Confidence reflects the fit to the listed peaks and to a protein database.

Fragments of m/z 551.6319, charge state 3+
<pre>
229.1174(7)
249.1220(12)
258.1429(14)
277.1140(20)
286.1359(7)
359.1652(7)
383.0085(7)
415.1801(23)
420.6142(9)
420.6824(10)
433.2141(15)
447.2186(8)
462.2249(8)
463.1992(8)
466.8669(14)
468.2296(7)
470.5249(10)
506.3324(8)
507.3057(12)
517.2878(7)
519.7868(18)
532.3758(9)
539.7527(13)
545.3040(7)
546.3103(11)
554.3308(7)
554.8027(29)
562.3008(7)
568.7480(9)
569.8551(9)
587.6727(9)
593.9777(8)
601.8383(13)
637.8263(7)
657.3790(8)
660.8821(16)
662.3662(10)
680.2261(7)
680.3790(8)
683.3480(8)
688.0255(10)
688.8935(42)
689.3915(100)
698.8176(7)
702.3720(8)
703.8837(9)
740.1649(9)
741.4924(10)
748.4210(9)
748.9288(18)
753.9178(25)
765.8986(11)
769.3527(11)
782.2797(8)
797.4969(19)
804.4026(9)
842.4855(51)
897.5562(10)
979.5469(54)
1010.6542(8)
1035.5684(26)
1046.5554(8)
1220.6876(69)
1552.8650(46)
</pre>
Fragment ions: 842.4855 y8, 979.5469 y9 +H, 1220.6876 y12 +LAG, 688.8935 y14^2 +GV, 680.3790 y14-17^2, 249.1220 a2
Proposed sequence: FEGVLAGHGLNNAVVR, highly likely
Monoisotopic mass: 1651.8794 Da | Error: -3.4 ppm | Backbone bonds with an ion: 4 of 15 | Protein match: UDP-3-O-acyl-N-acetylglucosamine deacetylase (lpxC, A0A0H3C9F2) | Protein positions: 261-276 | Measured neutral mass: 1651.874 Da

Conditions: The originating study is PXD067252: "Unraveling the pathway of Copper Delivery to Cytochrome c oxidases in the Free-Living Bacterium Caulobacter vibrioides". Taxon: Caulobacter vibrioides NA1000. Conditions of this sample: strain: NA1000; material: whole cells. The digesting enzyme was trypsin. The experiment used timsTOF Pro as its mass spectrometer.